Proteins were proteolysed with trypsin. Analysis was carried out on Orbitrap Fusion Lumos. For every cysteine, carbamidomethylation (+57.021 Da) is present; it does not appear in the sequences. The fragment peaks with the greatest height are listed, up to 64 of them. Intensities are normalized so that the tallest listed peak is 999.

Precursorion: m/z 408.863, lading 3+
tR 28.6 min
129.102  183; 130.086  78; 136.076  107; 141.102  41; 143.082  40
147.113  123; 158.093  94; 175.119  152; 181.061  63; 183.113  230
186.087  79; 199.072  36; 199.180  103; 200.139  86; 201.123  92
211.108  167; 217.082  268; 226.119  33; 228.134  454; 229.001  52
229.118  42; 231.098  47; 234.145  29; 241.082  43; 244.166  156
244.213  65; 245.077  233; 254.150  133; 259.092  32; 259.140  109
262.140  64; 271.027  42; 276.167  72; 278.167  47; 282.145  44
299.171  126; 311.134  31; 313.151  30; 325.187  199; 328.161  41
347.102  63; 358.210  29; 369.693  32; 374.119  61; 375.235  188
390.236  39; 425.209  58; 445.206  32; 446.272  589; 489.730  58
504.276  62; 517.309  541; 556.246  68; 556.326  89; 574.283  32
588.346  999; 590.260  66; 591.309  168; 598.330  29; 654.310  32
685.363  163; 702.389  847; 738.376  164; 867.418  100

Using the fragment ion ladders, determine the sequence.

The precursor m/z of 408.863 at charge 3+ translates to a neutral mass of 1223.567 Da.

y series, C-terminal end first, starting from the mass of water plus a proton (19.018):
y1 147.113: +128.095 = K
y2 262.140: +115.027 = D
y3 390.236: +128.096 = K
y4 504.276: +114.040 = N
y5 591.309: +87.033 = S
y6 738.376: +147.067 = F
y7 867.418: +129.042 = E
The gap from the last y ion to the whole peptide (MH+) is 357.16, which corresponds to a gap of unknown composition

What the steps support is [gap 357.16]EFSNKDK; they leave the rest open.

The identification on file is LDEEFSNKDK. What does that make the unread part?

LDE accounts for the 357.16 gap (calc. 357.154).
Peptide mass: 1223.567 Da (calculated).

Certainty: 0.99
Peak annotations: {"y1": 147.113, "y2": 262.140, "y3": 390.236, "y4": 504.276, "y5": 591.309, "y6": 738.376, "y6++": 369.693, "y7": 867.418, "y9++": 556.246, "b2": 229.118, "y1-H2O": 129.102, "y1-NH3": 130.086, "y5-NH3": 574.283, "y7-H2O++": 425.209, "y8-H2O++": 489.730, "b2-H2O": 211.108, "a2": 201.123}
Probably co-isolated: INAAAVTR (2+, m/z 408.24): y1 175.119, b2 228.134, y2 276.167, b3 299.171, y3 375.235, y4 446.272, y5 517.309, y6 588.346, y7 702.389